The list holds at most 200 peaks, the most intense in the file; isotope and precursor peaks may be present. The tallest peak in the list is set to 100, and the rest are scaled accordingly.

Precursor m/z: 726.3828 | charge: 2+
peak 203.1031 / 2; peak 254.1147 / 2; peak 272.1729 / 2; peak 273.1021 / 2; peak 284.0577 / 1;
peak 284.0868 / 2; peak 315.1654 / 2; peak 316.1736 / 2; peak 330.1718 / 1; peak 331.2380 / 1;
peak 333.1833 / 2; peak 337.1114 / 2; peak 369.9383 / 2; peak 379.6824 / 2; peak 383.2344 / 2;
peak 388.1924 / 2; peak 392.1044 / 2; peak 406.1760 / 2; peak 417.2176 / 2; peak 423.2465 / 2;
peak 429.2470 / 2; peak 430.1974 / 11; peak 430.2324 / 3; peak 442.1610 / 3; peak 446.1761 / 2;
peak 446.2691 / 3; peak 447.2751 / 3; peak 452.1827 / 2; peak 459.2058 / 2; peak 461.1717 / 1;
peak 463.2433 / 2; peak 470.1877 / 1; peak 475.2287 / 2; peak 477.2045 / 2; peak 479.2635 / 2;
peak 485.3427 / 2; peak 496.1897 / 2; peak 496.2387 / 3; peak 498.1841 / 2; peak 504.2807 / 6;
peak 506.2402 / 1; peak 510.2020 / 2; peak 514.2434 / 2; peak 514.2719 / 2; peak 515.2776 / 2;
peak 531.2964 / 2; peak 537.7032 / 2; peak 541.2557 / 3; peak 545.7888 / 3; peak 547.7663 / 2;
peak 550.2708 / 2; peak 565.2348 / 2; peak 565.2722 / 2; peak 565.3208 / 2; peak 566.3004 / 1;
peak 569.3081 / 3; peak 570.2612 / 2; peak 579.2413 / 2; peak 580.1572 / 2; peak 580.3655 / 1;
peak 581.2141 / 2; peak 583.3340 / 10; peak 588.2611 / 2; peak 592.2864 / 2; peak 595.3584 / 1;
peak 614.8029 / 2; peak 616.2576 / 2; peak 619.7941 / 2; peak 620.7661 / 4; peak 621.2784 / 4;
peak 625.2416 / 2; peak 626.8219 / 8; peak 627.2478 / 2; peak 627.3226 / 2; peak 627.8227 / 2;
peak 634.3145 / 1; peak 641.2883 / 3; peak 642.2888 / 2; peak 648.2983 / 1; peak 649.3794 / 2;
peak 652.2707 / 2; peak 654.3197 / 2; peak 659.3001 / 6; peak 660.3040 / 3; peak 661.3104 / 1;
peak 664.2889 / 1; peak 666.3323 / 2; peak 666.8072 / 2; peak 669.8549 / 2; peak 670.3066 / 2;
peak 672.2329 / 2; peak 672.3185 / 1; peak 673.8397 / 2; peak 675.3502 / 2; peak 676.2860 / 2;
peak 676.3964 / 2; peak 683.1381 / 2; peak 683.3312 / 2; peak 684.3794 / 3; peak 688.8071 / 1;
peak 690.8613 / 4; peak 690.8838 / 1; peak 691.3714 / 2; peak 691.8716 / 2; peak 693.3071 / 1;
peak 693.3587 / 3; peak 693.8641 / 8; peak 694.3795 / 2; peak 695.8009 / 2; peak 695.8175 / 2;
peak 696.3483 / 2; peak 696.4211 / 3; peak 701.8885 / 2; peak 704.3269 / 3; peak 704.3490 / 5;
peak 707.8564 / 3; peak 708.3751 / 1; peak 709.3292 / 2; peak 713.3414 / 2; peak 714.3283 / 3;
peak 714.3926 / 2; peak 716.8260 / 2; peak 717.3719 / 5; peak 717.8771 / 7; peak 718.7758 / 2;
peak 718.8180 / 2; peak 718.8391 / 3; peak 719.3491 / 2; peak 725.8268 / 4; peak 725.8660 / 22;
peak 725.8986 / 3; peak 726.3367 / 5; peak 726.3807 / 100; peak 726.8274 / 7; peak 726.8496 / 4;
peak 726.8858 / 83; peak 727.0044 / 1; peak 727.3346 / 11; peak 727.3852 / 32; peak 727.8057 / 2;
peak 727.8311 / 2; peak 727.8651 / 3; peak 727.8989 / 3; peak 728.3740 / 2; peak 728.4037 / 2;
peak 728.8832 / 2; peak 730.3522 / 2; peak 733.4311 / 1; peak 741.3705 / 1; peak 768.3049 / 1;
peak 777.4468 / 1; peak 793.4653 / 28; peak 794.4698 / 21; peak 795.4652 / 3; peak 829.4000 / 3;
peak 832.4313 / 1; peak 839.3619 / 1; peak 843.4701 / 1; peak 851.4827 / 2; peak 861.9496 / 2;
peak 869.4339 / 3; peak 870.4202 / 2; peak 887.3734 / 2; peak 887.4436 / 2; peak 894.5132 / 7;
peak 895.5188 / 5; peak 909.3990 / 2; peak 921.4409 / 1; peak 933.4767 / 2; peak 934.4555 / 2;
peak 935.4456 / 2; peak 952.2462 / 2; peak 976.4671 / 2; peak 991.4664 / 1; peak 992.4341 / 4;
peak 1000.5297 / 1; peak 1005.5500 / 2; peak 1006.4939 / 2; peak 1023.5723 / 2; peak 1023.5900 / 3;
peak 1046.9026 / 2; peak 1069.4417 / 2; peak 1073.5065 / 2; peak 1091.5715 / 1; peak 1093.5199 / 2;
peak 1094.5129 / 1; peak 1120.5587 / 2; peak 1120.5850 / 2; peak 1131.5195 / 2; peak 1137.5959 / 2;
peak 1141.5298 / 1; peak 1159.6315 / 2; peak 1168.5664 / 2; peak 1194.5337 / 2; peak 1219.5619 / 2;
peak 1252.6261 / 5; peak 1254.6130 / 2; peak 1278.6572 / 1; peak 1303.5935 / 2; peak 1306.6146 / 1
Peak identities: 726.3807: prec^2, 726.8858: prec^2 M+1, 727.3852: prec^2 M+2, 793.4653: y7, 794.4698: y7 M+1, 430.1974: b4, 583.3340: y5, 626.8219: y11^2, 894.5132: y8, 717.8771: prec-NH3^2, 659.3001: b6, 1252.6261: y11, 717.3719: prec-H2O^2, 895.5188: y8 M+1, 690.8613: y12^2, 869.4339: b8, 446.2691: y4, 641.2883: b6-H2O, 696.4211: y6, 569.3081: y10^2, 660.3040: b6 M+1, 315.1654: b3, 1006.4939: b9, 1137.5959: y10, 642.2888: b6-H2O M+1, 1120.5587: y10-NH3, 565.3208: y5-H2O, 1005.5500: y9-NH3, 429.2470: y4-NH3, 333.1833: y3, 627.3226: y11^2 M+1, 661.3104: b6 M+2, 566.3004: y5-NH3
Proposed sequence: AKDDQTPLHISAR - very high, 99%
Modifications: none; Formula: C61H102N20O21; Mass error: -1.2 ppm; Explained intensity: 49%; Source protein: Ankyrin-3 (ANK3, Q12955); Position in protein: 496-508; Species: Homo sapiens

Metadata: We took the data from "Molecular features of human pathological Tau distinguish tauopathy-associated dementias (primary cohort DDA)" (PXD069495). The specimen is from Homo sapiens. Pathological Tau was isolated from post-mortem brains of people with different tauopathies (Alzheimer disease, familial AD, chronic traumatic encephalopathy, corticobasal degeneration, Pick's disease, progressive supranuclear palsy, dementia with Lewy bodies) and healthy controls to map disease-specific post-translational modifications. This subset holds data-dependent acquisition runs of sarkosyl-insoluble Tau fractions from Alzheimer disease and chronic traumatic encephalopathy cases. Experimental condition: material: cerebral cortex; clinical group: chronic traumatic encephalopathy; extract: sarkosyl-insoluble fraction. Peptides were generated by digestion with trypsin. The instrument used was timsTOF Pro.